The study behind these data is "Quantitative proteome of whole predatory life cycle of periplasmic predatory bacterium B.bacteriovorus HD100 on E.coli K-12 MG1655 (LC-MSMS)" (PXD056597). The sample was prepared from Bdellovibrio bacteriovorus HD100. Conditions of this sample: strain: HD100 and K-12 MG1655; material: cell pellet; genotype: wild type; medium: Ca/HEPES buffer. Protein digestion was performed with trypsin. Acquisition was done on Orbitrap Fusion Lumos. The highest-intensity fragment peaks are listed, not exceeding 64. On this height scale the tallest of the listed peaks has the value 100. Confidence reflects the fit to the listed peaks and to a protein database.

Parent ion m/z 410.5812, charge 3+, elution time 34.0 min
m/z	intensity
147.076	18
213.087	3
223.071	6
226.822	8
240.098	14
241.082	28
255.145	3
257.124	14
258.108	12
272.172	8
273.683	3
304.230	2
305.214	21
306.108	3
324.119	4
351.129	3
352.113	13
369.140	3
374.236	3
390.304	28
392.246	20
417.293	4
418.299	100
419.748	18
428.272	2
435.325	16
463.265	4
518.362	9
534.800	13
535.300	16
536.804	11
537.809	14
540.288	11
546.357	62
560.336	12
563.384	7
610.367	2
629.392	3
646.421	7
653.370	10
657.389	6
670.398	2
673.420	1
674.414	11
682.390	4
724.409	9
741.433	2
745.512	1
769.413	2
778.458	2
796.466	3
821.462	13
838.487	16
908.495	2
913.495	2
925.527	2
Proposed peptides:
1. [TMTpro]-SPALERPR 0.99
Formula: C47[13C]7H93N15[15N]2O15; Calculated monoisotopic mass: 1228.7213 Da; Matched intensity: 24%; Cleavages seen: 6 of 7; Protein match: PilZ domain-containing protein (Bd2524, Q6MK86); Organism: Bdellovibrio bacteriovorus; Residues the ladder does not order: P7-R8
Assignments: 255.15 y2-NH3; 272.17 y2; 305.21 tag ion; 392.25 b1; 419.75 y7^2; 428.27 y3; 540.29 y4-NH3; 560.34 b3; 653.37 y5-NH3; 670.40 y5; 673.42 b4; 724.41 y6-NH3; 741.43 y6; 821.46 y7-NH3; 838.49 y7